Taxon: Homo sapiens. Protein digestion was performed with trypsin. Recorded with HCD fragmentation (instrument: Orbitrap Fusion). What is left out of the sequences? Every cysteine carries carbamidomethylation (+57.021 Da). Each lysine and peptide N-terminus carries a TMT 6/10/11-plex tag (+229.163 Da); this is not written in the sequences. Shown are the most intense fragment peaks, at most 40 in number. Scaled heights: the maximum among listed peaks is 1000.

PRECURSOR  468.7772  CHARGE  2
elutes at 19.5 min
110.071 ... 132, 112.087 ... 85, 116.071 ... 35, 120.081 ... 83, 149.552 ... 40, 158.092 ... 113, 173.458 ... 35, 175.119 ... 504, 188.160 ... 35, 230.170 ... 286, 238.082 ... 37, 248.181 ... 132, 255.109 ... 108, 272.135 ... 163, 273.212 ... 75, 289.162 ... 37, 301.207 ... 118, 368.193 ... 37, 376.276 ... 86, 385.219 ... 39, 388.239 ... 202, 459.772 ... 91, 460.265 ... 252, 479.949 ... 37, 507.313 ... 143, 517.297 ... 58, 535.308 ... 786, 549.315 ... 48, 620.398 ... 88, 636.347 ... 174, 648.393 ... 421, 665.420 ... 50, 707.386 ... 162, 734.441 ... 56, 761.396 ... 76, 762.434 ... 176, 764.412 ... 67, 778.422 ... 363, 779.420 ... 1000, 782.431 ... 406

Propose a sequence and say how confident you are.
ASFLGGR, probability 0.95

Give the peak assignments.
112.09 immonium R-NH3, 120.08 immonium F, 158.09 y1-NH3, 175.12 y1, 230.17 intact tag, 272.14 y3-NH3, 273.21 a1, 289.16 y3, 301.21 b1, 385.22 y4-NH3, 388.24 b2, 459.77 prec-H2O 2+, 460.27 prec-NH3 2+, 507.31 a3, 517.30 b3-H2O, 535.31 b3, 549.32 y5, 620.40 a4, 636.35 y6, 648.39 b4, 734.44 a6, 762.43 b6

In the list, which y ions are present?
y1, y3, y5 and y6.